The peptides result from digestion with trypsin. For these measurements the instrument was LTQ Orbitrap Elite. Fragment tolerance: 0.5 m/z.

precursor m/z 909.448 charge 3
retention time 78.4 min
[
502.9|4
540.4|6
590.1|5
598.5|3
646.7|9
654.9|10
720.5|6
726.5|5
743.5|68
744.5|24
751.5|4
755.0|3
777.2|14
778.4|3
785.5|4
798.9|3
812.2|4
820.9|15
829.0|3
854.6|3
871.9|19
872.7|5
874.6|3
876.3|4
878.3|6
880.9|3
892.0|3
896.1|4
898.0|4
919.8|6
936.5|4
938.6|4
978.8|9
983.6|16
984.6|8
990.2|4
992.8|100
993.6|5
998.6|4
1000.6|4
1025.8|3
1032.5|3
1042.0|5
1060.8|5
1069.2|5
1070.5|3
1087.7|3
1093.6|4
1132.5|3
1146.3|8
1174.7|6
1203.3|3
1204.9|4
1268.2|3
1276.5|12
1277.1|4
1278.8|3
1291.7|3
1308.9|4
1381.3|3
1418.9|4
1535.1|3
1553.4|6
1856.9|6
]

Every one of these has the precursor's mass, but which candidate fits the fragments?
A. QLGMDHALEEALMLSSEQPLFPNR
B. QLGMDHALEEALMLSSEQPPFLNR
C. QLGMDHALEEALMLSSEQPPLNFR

C
Totals of matched b and y ions: 15 for A, 15 for B and 17 for C.

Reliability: 0.99
Peak identities:
646.7 y5
743.5 y6
871.9 y7
1000.6 y8
1087.7 y9
1174.7 y10
1418.9 y12
598.5 b11++
1308.9 b12
654.9 b12++
720.5 b13++
777.2 b14++
820.9 b15++
992.8 b18++
1146.3 b21++
1203.3 b22++
1276.5 b23++
854.6 y7-NH3
978.8 y17-H2O++ or b9-NH3
983.6 y8-NH3 or b18-H2O++
744.5 y6 isotope
872.7 y7 isotope